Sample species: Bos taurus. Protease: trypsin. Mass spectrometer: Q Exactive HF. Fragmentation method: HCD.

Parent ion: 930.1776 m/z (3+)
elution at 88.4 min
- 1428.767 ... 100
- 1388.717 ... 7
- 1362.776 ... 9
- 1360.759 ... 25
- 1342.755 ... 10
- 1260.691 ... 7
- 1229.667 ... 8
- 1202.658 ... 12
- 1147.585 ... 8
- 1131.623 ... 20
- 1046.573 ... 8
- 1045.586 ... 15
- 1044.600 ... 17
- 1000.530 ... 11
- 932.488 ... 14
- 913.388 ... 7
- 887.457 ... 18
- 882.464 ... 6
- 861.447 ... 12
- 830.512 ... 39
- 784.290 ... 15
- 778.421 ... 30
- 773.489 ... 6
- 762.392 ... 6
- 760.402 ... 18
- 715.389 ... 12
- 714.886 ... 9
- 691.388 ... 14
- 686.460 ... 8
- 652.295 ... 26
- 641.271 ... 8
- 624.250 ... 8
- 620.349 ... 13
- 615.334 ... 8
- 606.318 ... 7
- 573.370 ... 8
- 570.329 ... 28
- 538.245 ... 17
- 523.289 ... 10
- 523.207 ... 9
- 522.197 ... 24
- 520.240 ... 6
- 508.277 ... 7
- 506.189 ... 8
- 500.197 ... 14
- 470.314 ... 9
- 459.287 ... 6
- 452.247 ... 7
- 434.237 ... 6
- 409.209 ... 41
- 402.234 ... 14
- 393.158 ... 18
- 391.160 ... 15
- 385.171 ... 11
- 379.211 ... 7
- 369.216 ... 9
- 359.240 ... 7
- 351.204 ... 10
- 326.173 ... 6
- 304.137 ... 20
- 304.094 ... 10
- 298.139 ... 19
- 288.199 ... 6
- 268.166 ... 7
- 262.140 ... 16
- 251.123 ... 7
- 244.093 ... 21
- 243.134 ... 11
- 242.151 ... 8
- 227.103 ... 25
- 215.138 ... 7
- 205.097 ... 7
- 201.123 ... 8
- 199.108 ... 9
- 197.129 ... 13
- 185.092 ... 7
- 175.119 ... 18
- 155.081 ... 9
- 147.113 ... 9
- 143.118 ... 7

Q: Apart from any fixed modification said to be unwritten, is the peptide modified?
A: No, none.

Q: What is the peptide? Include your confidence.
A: GLAHQLASPGLTTLPEASDVGSITLALR (99%)

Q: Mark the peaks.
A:
143.118	a2
155.081	int. PG
175.119	y1
185.092	int. SP
199.108	int. PE-CO
201.123	int. SI
215.138	int. LT
227.103	int. PE
242.151	b3
268.166	int. PGL
288.199	y2
298.139	int. PEA
359.240	y3
369.216	int. LASP
379.211	b4
385.171	int. PEAS
500.197	int. PEASD
523.289	b11++
573.370	y5
615.334	b13-H2O++
620.349	b6
686.460	y6
691.388	b7
714.886	y14++
715.389	y14++ iso1
760.402	b8-H2O
773.489	y7
778.421	b8
830.512	y8
932.488	b10
1044.600	y10
1045.586	b11
1131.623	y11
1202.658	y12
1229.667	b13-H2O
1342.755	b14-H2O
1360.759	b14
1428.767	y14
Probable co-eluting peptide: VPEFQFLIGDNAAAQLK, 2+, precursor 931.00. Ions: y1 147.113, b2 197.129, b3 326.173, b7 861.447, y9 887.457, y12 1260.691